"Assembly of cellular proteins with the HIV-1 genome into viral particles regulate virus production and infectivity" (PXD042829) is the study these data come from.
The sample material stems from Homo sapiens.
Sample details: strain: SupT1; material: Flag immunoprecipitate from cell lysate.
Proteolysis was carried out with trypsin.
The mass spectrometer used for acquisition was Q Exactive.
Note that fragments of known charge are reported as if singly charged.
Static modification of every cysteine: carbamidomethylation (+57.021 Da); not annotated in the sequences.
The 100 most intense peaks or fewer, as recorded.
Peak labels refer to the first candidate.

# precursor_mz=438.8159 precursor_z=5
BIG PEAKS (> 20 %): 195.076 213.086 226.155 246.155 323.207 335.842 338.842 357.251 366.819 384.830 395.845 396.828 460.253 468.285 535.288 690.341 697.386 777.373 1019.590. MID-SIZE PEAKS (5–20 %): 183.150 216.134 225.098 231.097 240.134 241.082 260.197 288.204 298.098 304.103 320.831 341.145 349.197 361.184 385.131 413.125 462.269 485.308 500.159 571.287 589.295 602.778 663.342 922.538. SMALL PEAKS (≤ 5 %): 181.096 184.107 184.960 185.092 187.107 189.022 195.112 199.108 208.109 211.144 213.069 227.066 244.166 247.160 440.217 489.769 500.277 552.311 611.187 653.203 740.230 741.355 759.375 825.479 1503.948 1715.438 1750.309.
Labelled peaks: 260.20 is y2, 357.25 is y3, 485.31 is y4, 697.39 is y6, 349.20 is y6 2+, 825.48 is y7, 922.54 is y8, 1019.59 is y9, 468.29 is y4-NH3, 241.08 is b2-H2O, 653.20 is b5-H2O, 740.23 is b6-H2O, 231.10 is a2, 323.21 is int KPP, 341.15 is int PDQ, 385.13 is int CHS, 413.13 is int DCH, 500.16 is int DCHS, 535.29 is int PPKPD, 663.34 is int PPKPDQ
Likeliest peptide: EEDCHSPTSKPPKPDQPLK
ID confidence: highly likely, 90%
PTMs: only the fixed ones
Formula: C93H148N26O33S
Theoretical neutral mass: 2189.0423 Da
Mass error: +0.4 ppm
Bonds covered: 7 of 18
From protein: Eukaryotic translation initiation factor 4B (EIF4B, P23588)
Organism: Homo sapiens
Observed mass: 2189.043 Da
Order taken from the database: E1-K10, P14-D15, L18-K19